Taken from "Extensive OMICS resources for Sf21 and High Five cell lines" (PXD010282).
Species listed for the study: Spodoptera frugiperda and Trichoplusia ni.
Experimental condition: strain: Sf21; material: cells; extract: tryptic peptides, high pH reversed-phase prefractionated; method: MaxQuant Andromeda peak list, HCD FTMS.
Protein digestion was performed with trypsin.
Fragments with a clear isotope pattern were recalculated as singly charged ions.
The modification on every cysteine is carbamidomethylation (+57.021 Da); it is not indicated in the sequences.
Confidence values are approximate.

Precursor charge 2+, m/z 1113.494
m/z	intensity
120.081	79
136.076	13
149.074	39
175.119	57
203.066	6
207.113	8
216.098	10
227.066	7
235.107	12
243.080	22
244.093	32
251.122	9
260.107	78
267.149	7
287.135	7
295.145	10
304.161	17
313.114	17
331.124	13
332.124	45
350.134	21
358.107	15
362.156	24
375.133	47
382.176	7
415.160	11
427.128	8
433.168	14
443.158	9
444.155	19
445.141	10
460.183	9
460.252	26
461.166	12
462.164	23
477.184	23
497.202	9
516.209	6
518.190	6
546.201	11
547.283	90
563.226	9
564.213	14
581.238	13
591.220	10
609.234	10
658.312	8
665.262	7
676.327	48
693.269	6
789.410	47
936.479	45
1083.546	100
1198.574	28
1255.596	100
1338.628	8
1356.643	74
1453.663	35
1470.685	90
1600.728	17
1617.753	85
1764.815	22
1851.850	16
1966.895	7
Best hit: MQDSFFNTGDFFLESGVER
Confidence: 0.99
Modified residues: none | Molecular formula: C99H140N24O33S | Matched intensity: 86% | Cleavages seen: 16 of 18 | Species: Spodoptera frugiperda | Residues whose order the peaks leave open: M1-Q2, G16-V17
Explained peaks: y1+ = 175.119; y2+ = 304.161; y4+ = 460.252; y5+ = 547.283; y6+ = 676.327; y7+ = 789.410; y8+ = 936.479; y9+ = 1083.546; y10+ = 1198.574; y11+ = 1255.596; y12+ = 1356.643; y13+ = 1470.685; y14+ = 1617.753; y15+ = 1764.815; y16+ = 1851.850; y17+ = 1966.895; b2+ = 260.107; b3+ = 375.133; b4+ = 462.164; b5+ = 609.234; y2-NH3+ = 287.135; y6-H2O+ = 658.312; y12-H2O+ = 1338.628; y13-NH3+ = 1453.663; y14-NH3+ = 1600.728; b2-NH3+ = 243.080; b3-NH3+ = 358.107; b4-H2O+ = 444.155; b4-NH3+ = 445.141; b5-H2O+ = 591.220; a5+ = 581.238; int(DS) = 203.066; int(SF-CO) = 207.113; int(NT) = 216.098; int(SF) = 235.107; int(QD) = 244.093; int(FF-CO) = 267.149; int(FF) = 295.145; int(QDS-H2O) = 313.114; int(QDS) = 331.124; int(DSF-H2O) = 332.124; int(DSF) = 350.134; int(SFF) = 382.176; int(DSFF) = 497.202; imm F = 120.081